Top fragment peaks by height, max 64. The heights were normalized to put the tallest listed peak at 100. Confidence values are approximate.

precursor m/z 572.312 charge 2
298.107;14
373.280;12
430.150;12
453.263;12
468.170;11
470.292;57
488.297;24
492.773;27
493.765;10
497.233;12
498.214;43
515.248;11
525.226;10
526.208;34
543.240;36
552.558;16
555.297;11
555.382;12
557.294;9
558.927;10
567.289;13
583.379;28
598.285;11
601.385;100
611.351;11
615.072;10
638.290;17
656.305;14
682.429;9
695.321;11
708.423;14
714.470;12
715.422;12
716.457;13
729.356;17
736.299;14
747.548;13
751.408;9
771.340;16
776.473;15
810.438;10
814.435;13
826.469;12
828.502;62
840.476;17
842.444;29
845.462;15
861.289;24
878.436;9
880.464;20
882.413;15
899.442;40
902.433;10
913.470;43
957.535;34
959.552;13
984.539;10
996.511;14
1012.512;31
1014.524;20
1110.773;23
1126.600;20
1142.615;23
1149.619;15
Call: GEENILDKLL, probability 99%
Modified residues: none | Molecular formula: C50H86N12O18 | Backbone bonds with an ion: 8 of 9 | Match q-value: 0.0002 | Source protein: Protein diaphanous homolog 2 (DIAPH2, O60879) | Position in protein: 286-295
Peak identities: 298.107 -> b3-H2O; 373.280 -> y3; 430.150 -> b4; 470.292 -> y4-H2O; 488.297 -> y4; 525.226 -> b5-H2O; 526.208 -> b5-NH3; 543.240 -> b5; 583.379 -> y5-H2O; 601.385 -> y5; 638.290 -> b6-H2O; 656.305 -> b6; 714.470 -> y6; 771.340 -> b7; 828.502 -> y7; 882.413 -> b8-NH3; 899.442 -> b8; 957.535 -> y8; 1012.512 -> b9

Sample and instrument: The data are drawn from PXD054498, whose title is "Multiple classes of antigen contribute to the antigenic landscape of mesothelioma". Species sampled: Homo sapiens. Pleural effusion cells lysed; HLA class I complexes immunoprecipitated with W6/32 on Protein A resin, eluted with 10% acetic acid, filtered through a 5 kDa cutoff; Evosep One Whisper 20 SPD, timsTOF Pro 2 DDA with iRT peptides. Sample conditions: material: pleural effusion cells; clinical group: epithelioid malignant pleural mesothelioma; extract: HLA class I peptides (W6/32 immunoprecipitation). No protease was added before measurement. The measurements were made on Bruker Daltonics timsTOF series.